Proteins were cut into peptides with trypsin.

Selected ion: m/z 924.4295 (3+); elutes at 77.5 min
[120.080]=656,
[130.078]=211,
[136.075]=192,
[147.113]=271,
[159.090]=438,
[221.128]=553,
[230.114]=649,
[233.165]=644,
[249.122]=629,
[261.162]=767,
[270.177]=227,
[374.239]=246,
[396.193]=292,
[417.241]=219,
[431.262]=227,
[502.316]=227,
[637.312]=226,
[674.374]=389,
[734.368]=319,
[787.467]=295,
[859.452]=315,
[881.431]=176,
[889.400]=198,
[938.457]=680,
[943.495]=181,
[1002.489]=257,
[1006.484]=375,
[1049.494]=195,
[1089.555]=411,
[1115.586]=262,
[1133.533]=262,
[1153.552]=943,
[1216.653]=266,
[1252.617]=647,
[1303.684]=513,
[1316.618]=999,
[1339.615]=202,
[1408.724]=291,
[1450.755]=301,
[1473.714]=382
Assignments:
147.113,y(1)
734.368,y(7)
881.431,y(8)
938.457,y(9)
1153.552,y(11)
1339.615,y(13)
889.400,b(9)
1002.489,b(10)
1133.533,b(11)
1049.494,y(10)-17
120.080,imm. F
159.090,imm. W
Peptide: ISESPNFGGIMLWDASQGFTNTVDGK
Posterior probability: 0.90
PTMs: none | Molecular formula: C122H183N31O41S | Theoretical neutral mass: 2770.2908 Da | Error: -8.7 ppm | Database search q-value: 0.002